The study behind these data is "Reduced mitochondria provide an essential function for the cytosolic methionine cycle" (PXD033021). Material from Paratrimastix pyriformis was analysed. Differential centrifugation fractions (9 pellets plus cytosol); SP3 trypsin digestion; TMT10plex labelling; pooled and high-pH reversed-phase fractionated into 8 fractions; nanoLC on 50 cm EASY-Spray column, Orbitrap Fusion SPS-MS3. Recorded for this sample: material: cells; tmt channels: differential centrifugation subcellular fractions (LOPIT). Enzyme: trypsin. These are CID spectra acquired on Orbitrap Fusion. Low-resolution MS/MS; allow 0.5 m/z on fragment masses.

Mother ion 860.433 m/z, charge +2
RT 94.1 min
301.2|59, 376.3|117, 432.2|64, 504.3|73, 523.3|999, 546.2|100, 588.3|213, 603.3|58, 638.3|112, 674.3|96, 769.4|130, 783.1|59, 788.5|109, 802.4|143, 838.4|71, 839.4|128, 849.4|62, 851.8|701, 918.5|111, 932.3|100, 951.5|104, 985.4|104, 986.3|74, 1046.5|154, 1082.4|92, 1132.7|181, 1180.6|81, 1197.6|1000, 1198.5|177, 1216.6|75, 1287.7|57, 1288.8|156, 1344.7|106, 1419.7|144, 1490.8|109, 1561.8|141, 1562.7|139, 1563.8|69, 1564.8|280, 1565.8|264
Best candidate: (+229.16)-AMNQNYMDFK(+229.16)
Confidence in the match: 0.99
Other possibilities: none in contention
Formula: C70[13C]8H120N16[15N]2O21S2 | Calculated mass: 1718.8526 Da | Protein: Glycogen synthase kinase-3 beta (PAPYR_8683, A0ABQ8UA18) | Position in protein: 299-308 | Taxon: Paratrimastix pyriformis | Observed mass: 1718.851 Da
Peak labels: 301.2: b1, 376.3: y1, 432.2: b2, 523.3: y2, 546.2: b3, 588.3: y7(2+), 638.3: y3, 674.3: b4, 769.4: y4, 788.5: b5, 851.8: p-H2O(2+), 932.3: y5, 951.5: b6, 1046.5: y6, 1082.4: b7, 1180.6: b8-NH3, 1197.6: b8, 1198.5: b8 M+1, 1288.8: y8, 1344.7: b9, 1419.7: y9